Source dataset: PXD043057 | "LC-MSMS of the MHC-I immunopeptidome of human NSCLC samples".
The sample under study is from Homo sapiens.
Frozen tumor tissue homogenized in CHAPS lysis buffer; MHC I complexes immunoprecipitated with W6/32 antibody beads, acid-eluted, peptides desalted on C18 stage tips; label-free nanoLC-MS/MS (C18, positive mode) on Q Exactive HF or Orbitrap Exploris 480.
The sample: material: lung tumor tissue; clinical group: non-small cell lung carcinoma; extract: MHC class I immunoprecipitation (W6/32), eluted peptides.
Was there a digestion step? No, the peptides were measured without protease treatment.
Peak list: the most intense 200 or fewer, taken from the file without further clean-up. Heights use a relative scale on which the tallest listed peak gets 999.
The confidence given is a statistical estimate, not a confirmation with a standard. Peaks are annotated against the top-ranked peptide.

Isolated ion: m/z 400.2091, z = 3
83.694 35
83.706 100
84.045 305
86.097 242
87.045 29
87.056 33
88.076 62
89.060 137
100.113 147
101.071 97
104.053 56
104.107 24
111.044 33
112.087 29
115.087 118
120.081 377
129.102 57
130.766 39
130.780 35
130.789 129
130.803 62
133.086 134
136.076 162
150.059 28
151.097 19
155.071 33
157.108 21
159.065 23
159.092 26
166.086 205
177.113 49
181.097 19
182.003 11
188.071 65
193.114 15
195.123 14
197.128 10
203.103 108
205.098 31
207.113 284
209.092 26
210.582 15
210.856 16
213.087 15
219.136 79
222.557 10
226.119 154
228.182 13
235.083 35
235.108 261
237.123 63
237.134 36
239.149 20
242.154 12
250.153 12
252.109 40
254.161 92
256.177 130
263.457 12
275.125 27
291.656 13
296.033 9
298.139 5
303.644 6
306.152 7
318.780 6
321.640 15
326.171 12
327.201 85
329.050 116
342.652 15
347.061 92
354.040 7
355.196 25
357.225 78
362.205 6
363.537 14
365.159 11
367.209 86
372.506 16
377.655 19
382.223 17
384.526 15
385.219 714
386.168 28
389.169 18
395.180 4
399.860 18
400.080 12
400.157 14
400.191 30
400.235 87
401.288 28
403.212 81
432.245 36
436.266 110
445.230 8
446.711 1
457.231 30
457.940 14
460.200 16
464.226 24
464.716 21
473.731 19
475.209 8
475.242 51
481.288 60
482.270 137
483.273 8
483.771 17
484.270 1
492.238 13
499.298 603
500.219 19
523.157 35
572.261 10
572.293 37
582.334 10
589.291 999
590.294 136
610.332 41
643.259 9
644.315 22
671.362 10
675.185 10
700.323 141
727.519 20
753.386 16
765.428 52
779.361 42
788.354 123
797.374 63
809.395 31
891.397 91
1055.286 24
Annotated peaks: 84.045 (imm. E-H2O) | 101.071 (imm. Q) | 104.053 (imm. M) | 112.087 (imm. R-NH3) | 120.081 (b2-NH3++) | 159.092 (imm. W) | 193.114 (b3++) | 205.098 (y1) | 228.182 (a2) | 239.149 (b2-NH3) | 256.177 (b2) | 326.171 (VEP internal) | 357.225 (a3) | 367.209 (b3-H2O) | 382.223 (QPR internal) | 385.219 (b3) | 432.245 (b7++) | 475.209 (y3-NH3) | 482.270 (b4) | 483.273 (b4 13C) | 492.238 (y3) | 572.261 (y4-NH3) | 582.334 (a5) | 589.291 (y4) | 590.294 (y4 13C) | 610.332 (b5) | 700.323 (y5-NH3) | 797.374 (y6-NH3)
First choice: RVEPQPRMW - 99%
Mods: none | Chemical formula: C53H83N17O13S | Precursor error: -1.9 ppm | Explained intensity: 39% | Backbone bonds with an ion: 7 of 8 | Taxon: Homo sapiens | Precursor neutral mass: 1197.605 Da